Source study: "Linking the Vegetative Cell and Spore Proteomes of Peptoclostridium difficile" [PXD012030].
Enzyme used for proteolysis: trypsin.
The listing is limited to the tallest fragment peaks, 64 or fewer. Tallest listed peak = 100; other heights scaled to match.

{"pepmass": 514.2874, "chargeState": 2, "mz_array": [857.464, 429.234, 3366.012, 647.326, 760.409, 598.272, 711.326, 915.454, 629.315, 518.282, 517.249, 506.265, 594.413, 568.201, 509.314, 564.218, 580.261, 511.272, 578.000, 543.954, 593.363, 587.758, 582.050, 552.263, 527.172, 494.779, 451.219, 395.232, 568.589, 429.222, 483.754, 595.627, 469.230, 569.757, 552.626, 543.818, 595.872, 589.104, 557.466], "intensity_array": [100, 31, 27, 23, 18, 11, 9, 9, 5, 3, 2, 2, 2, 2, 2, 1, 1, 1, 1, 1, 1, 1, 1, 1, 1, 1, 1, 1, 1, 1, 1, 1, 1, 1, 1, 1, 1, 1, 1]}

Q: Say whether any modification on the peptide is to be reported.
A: No, nothing to report.

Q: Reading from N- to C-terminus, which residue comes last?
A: Residue: lysine (K).

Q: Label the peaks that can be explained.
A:
y4 518.282
y5 647.326
y6 760.409
y7 857.464
y7^2+ 429.234
y5-18 629.315
internal PLEE 469.230
internal PLEEE 598.272

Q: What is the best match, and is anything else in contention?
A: {"VAPLEEEIK": 0.99}

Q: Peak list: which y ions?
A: y4, y5, y6 and y7.

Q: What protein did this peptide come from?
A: Peptide chain release factor 1 (prfA, Q180Y2), residues 88 to 96.

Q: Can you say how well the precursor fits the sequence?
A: theoretical_mz=514.2871; error=+0.5 ppm.